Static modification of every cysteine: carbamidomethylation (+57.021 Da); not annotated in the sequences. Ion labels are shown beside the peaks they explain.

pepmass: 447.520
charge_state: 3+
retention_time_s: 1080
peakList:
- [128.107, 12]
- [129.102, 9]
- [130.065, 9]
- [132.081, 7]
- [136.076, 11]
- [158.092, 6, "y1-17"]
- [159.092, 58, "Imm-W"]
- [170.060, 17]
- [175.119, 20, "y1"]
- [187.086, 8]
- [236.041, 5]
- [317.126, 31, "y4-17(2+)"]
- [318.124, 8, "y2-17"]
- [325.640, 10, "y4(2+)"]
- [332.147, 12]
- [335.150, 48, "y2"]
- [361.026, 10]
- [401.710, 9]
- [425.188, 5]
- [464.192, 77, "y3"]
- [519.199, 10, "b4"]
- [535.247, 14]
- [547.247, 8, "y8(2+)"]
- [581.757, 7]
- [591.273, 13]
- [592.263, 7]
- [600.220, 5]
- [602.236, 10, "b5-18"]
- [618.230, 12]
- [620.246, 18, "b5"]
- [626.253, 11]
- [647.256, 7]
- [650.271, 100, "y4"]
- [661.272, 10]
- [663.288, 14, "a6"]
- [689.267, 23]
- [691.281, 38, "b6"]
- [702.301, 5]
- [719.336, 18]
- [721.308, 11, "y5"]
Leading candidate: SCRDTAWECR (prob. 0.99)
PTMs: only the fixed ones
Formula: C52H81N19O19S2
Calculated monoisotopic mass: 1339.5398 Da
Explained intensity: 65%
Cleavages seen: 7 of 9
Protein's organism: Caenorhabditis elegans

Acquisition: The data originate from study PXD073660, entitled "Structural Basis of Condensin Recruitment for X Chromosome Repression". The sample analysed here came from Caenorhabditis elegans. Recombinant proteins cross-linked with 0.5 mM BS3, cross-linked bands excised from SDS-PAGE, in-gel trypsin digest; Vanquish Neo with 50 cm µPAC Neo column, 60 min gradient; Orbitrap Ascend DDA, stepped HCD. Recorded for this sample: treatment: BS3 cross-linking; dose: 0.5 mM BS3; extract: in-gel trypsin digest of cross-linked bands. The peptides result from digestion with trypsin. Spectra were acquired on Orbitrap Ascend.